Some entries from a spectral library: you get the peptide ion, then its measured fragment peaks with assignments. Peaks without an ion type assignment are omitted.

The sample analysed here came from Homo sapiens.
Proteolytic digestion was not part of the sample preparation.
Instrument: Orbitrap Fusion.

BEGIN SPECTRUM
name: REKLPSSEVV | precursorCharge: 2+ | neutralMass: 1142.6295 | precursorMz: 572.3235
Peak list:
927.491   100 (b8)
464.250   59 (b8^2+)
899.494   49 (a8)
527.331   31 (b4)
513.782   30 (b9^2+)
455.242   27 (b8-H2O^2+)
693.407   19 (b6-H2O)
217.155   16 (y2)
499.334   14 (a4)
504.779   13 (b9-H2O^2+)
711.418   8 (b6)
780.429   8 (b7-H2O)
185.092   7 (int(PS))
414.249   7 (b3)
500.236   6 (int(PSSEV))
217.082   6 (int(SE))
401.168   6 (int(PSSE))
167.082   5 (int(PS-H2O))
617.318   5 (y6)
286.151   5 (b2)
399.727   5 (b7^2+)
356.212   4 (b6^2+)
298.140   4 (int(SEV-H2O))
118.087   4 (y1)
316.151   4 (int(SEV))
102.055   3 (immonium E)
END SPECTRUM
Confidence: near certain, 99%

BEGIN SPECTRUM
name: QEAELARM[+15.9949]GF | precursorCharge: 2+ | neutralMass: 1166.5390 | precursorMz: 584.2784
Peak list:
846.448   100 (y8-CH4SO)
646.367   60 (y6-CH4SO)
910.445   51 (y8)
533.283   47 (y5-CH4SO)
775.413   45 (y7-CH4SO)
710.366   37 (y6)
597.282   33 (y5)
839.410   26 (y7)
240.098   23 (b2-H2O)
975.489   17 (y9-CH4SO)
575.271   17 (precursor-H2O^2+)
241.082   16 (b2-NH3)
312.120   15 (b3-NH3)
462.246   14 (y4-CH4SO)
526.244   12 (y4)
120.081   11 (immonium F)
440.178   11 (b4-H2O)
258.108   10 (b2)
311.136   10 (b3-H2O)
441.164   9 (b4-NH3)
102.055   9 (immonium E)
223.108   5 (y2)
1039.488   5 (y9)
329.147   4 (b3)
314.172   3 (int(AEL))
101.070   2 (a1)
END SPECTRUM
Confidence: near certain, 99%